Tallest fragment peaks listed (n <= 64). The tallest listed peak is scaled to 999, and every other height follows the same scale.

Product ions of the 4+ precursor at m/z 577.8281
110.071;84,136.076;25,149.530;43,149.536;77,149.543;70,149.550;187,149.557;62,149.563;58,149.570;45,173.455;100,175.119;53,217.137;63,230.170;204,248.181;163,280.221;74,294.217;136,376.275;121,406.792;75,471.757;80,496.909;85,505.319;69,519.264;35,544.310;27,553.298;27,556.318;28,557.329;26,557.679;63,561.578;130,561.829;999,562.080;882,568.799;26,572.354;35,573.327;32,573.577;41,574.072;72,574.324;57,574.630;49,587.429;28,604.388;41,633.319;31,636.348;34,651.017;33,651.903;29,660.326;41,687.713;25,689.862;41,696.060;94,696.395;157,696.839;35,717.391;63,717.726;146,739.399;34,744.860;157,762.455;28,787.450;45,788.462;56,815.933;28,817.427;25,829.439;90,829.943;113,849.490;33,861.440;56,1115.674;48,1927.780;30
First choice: [TMT6plex]-K[TMT6plex]PM[Oxidation]VLGHEASGTVEK[TMT6plex] + a sodium ion in place of a proton (+21.982 Da) (site open), tentative, 40%
Annotation: precursor-CH4SO 4+ at 561.829, precursor-CH4SO 4+ M+1 at 562.080, tag ion at 230.170, b1 2+ at 294.217, y1 at 376.275, y14-CH4SO 2+ M+1 at 829.943, y14-CH4SO 2+ at 829.439, immonium H at 110.071, y2 at 505.319, y14 2+ at 861.440, y14 3+ at 574.630, y11 2+ at 689.862, precursor-NH3 4+ at 573.577, y3 at 604.388, y12 2+ at 739.399, y6 at 849.490, precursor-H2O 4+ at 573.327, y10 2+ at 633.319, b1 at 587.429, y5 at 762.455

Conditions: The biological material was derived from Homo sapiens. Experimental condition: material: sperm from semen; clinical group: normal. Protease for the digest: trypsin. Data were collected with HCD fragmentation on Orbitrap Fusion.